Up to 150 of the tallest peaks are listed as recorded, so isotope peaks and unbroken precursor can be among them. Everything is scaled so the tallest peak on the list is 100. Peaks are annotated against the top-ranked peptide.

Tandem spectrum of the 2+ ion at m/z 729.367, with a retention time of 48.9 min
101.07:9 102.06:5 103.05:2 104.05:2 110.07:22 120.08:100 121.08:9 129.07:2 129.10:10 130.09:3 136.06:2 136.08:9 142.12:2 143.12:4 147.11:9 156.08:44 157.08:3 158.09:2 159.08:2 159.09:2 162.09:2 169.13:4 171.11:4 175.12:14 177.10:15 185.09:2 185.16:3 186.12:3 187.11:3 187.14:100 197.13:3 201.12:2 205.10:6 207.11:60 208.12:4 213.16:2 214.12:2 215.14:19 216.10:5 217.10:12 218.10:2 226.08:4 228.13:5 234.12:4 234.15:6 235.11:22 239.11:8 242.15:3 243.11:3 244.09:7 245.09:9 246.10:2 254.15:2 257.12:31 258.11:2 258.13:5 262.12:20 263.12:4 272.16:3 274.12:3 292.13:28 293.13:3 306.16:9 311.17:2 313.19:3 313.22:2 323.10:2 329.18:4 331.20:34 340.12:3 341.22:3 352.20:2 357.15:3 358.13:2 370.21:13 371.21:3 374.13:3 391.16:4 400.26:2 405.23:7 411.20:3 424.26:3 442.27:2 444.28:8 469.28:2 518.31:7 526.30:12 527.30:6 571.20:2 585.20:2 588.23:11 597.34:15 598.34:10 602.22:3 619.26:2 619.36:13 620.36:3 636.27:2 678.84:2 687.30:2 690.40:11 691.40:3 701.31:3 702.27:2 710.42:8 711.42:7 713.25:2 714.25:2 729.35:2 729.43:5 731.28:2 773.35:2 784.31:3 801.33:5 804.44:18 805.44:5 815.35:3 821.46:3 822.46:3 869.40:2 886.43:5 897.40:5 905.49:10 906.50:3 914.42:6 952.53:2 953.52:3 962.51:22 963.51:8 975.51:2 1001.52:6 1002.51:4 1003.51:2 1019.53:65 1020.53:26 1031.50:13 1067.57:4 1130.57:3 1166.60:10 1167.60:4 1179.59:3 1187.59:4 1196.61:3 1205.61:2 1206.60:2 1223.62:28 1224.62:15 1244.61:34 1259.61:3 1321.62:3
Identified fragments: imm. M 104.05; imm. F 120.08; imm. F isotope 121.08; y1-NH3 158.09; internal GT 159.08; y1 175.12; internal FG-CO 177.10; internal LV-CO 185.16; internal TL-CO 187.14; internal TL-H2O 197.13; internal FG 205.10; a2 207.11; a2 isotope 208.12; internal LV 213.16; internal TL 215.14; internal TN 216.10; b2-H2O 217.10; b2-H2O isotope 218.10; b2 235.11; internal GFG 262.12; internal GFG isotope 263.12; b3-H2O 274.12; b3 292.13; b3 isotope 293.13; y2 306.16; y3 405.23; y4 518.31; y5 619.36; y5 isotope 620.36; b7-H2O 636.27; y6 690.40; y6 isotope 691.40; y7 804.44; y7 isotope 805.44; y8 905.49; y8 isotope 906.50; y9 962.51; y9 isotope 963.51; y10-H2O 1001.52; y10 1019.53; y10 isotope 1020.53; y11 1166.60; y11 isotope 1167.60; y12-H2O 1205.61; y12-NH3 1206.60; y12 1223.62; y12 isotope 1224.62
Matches:
1) SFGFGGTNATLVMR (prob. 99%)
Monoisotopic mass: 1456.7133 Da
Matched intensity: 56%
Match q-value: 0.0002
Measured neutral mass: 1456.719 Da
Residues the ladder does not order: S1-F2

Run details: Proteins were digested with trypsin. The method of fragmentation was HCD.